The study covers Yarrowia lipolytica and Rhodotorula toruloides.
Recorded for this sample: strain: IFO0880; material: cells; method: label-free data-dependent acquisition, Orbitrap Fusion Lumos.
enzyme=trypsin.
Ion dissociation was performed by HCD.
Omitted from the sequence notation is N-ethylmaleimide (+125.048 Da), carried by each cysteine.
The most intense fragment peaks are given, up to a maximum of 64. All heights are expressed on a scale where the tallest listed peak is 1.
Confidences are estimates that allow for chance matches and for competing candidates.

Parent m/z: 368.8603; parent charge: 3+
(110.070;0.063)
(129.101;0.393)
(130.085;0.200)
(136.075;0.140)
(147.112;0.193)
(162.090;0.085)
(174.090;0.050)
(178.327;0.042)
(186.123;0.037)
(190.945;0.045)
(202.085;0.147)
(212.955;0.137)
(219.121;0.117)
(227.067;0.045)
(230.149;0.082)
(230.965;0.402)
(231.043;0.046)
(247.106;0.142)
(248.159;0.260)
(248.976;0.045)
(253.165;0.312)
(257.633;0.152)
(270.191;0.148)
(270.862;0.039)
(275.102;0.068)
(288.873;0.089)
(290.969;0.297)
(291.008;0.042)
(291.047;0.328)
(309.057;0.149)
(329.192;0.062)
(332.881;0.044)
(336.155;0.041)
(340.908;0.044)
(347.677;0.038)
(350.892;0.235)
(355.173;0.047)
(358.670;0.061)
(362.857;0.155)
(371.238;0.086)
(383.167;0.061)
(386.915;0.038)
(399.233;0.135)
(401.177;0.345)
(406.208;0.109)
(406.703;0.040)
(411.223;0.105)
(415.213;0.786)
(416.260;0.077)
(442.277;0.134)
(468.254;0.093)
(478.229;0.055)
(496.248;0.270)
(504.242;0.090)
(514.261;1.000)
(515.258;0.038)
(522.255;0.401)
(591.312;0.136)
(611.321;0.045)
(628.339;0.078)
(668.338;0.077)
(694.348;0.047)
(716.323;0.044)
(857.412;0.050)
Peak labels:
129.101 y1-H2O
130.085 y1-NH3
136.075 Y immonium
147.112 y1
230.149 y2-H2O
248.159 y2
253.165 b2-NH3
257.633 b4++
270.191 b2
347.677 b6++
362.857 prec-H2O+++
371.238 a3
383.167 internal-RED-H2O
399.233 b3
401.177 internal-RED
411.223 y3
496.248 y8++
514.261 b4
591.312 y5
694.348 b6
857.412 b7
Peptide candidates:
- IREDPT(-h2o)YTK | 90%
Formula: C49H77N13O16; Calculated monoisotopic mass: 1103.5611 Da; Error: -1.9 ppm; Share of listed intensity explained: 46%; Cleavages seen: 7 of 8; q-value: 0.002; Order not shown by the fragments: P5-T6